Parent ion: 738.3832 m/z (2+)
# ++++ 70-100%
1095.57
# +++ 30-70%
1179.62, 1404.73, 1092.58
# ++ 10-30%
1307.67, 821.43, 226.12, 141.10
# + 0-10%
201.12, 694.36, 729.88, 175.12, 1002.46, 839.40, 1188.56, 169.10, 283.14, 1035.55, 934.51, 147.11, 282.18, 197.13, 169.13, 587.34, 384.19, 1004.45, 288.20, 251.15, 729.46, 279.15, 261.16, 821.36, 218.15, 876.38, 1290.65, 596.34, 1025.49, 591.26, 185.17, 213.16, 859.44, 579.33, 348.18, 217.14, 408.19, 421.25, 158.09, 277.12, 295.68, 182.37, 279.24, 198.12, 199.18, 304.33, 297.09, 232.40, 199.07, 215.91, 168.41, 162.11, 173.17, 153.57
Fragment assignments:
175.12: y1
288.20: y2
579.33: y4
821.43: y6
934.51: y7
1035.55: y8
1092.58: y9
1179.62: y10
1307.67: y11
1404.73: y12
169.10: b2
384.19: b4
1188.56: b11
158.09: y1-17
1290.65: y11-17
694.36: y12-17^2
279.15: b3-18
141.10: a2
198.12: int(PQ-28)
226.12: int(PQ)
Proposed peptides:
1. APQSGTIQNQYLR - very high, 99%
Modified residues: none; Monoisotopic mass: 1474.7528 Da; Mass error: -0.7 ppm; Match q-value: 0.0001; From protein: Retrotransposon-derived protein PEG10 (Peg10, Q7TN75); Location: 845-857; Protein's organism: Mus musculus; Precursor neutral mass: 1474.752 Da

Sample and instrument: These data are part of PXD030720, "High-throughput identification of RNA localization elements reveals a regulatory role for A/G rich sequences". Organism of origin: Mus musculus. Sample conditions: material: RNA pull-down eluate from differentiated neuronal cell lysate; extract: desthiobiotinylated RNA affinity purification. Proteins were digested with trypsin. MS/MS acquired on Q Exactive HF. Charge deconvolution was applied to those fragments whose charge was readable.